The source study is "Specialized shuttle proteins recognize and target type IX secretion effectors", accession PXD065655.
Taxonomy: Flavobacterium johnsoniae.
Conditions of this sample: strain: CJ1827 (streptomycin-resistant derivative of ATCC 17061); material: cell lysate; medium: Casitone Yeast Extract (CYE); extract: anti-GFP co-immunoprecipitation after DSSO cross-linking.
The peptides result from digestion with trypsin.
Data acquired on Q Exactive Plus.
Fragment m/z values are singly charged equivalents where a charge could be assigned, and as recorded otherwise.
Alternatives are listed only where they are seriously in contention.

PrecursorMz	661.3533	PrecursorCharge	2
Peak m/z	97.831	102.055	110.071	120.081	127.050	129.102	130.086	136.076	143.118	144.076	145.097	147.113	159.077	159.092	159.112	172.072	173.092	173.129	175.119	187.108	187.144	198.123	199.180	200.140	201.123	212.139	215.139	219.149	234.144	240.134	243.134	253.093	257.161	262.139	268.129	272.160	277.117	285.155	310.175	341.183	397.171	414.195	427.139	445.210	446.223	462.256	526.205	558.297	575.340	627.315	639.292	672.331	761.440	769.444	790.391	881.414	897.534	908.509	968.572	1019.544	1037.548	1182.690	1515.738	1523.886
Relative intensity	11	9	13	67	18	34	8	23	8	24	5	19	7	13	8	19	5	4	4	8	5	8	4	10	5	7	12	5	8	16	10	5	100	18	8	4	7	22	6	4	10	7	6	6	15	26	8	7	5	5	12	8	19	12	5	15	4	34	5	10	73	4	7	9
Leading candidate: [+57.0215]-NIEFVSISIDK, 0.80
Peaks accounted for:
257.16 a2
1037.55 y9
120.08 Imm-F
129.10 y1-H2O
908.51 y8
462.26 y4
144.08 a1
285.16 b2
172.07 b1
147.11 y1
761.44 y7
262.14 y2
215.14 int(IE-CO)
397.17 b3-NH3
1019.54 y9-H2O
243.13 int(IE)
102.06 Imm-E
130.09 y1-NH3
159.11 int(VS-CO)
187.11 int(VS)
268.13 b2-NH3
277.12 int(EF)
414.20 b3
575.34 y5
201.12 int(SI)
173.13 int(SI-CO)